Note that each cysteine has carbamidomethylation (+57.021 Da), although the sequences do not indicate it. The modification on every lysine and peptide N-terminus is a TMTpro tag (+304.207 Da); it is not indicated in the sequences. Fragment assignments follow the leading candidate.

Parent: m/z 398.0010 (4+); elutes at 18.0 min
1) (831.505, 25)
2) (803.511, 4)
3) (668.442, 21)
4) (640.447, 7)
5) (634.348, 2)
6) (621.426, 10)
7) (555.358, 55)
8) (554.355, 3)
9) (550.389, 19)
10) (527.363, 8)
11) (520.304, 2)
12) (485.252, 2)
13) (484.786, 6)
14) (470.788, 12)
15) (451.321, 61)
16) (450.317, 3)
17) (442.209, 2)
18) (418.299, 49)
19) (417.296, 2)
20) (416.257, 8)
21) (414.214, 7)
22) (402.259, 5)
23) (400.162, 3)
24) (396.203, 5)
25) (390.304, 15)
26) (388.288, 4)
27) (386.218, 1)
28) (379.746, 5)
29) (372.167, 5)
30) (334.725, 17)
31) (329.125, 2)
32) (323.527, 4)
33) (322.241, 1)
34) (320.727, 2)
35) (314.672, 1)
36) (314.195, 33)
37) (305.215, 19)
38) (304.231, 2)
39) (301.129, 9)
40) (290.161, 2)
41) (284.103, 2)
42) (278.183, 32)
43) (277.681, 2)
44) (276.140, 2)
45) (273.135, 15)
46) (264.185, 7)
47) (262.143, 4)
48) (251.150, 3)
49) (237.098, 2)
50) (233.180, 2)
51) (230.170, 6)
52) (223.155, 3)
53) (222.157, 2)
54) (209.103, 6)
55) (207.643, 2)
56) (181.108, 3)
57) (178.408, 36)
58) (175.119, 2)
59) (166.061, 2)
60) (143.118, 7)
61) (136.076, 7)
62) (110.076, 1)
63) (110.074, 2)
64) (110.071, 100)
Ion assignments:
451.321  y1+
550.389  y2+
621.426  y3+
379.746  y4++
418.299  b1+
555.358  b2+
278.183  b2++
668.442  b3+
334.725  b3++
831.505  b4+
416.257  b4++
484.786  b5++
323.527  b5+++
520.304  b6++
390.304  a1+
527.363  a2+
640.447  a3+
803.511  a4+
181.108  internal HA-CO
209.103  internal HA
223.155  internal HI-CO
251.150  internal HI
273.135  internal YH-CO
301.129  internal YH
372.167  internal YHA
414.214  internal HIY
485.252  internal IYHA
110.071  Imm-H
136.076  Imm-Y
305.215  whole tag
Potential peptides:
1) LHIYHAVK	confident
Mass error: +0.2 ppm; Matched intensity: 76%; Source protein: Glutamate--cysteine ligase catalytic subunit (GCLC, P48506); Protein's organism: Homo sapiens; Neutral mass: 1587.975 Da; Order taken from the database: none

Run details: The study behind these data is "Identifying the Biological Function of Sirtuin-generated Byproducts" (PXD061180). The specimen is from Homo sapiens. Sample details: strain: HCT116; material: cell lysate; extract: soluble fraction after 48-58 °C heat gradient; multiplexed treatments: water control, O-acetyl-ADP-ribose, ADP-ribose, nicotinamide, NAD, AMP (1 mM each). Digestion of the proteins employed trypsin. Acquisition: HCD on Orbitrap Fusion Lumos.